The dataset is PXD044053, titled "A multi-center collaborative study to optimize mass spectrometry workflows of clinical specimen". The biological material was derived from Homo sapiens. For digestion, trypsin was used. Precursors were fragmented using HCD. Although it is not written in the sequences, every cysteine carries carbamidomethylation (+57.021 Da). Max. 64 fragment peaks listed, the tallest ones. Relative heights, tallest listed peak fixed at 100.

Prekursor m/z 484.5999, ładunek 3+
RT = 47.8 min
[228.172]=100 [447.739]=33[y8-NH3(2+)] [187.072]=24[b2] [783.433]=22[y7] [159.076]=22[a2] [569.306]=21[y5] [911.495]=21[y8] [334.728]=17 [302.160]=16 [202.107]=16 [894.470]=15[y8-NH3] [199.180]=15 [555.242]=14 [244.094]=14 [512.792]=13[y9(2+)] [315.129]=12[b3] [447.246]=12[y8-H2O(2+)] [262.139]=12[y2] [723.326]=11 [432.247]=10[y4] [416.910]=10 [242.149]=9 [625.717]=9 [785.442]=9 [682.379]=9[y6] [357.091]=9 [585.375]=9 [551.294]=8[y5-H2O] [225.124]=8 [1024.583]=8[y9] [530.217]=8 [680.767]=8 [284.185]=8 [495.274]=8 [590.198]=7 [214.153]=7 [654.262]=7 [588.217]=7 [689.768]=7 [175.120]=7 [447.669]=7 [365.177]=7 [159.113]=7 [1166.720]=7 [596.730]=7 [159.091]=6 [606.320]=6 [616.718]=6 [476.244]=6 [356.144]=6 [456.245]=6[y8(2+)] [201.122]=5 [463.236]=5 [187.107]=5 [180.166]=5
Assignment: ADQLIQTLHAVDK
Estimated confidence: 0.99
Formula: C63H106N18O21; Explained intensity: 37%; Backbone bonds with an ion: 9 of 12; Source protein: Cadherin-6 (CDH6, P55285); Species: Homo sapiens; Precursor neutral mass: 1450.778 Da; Order not fixed by the main ion series: A1-D2, A10-V11, D12-K13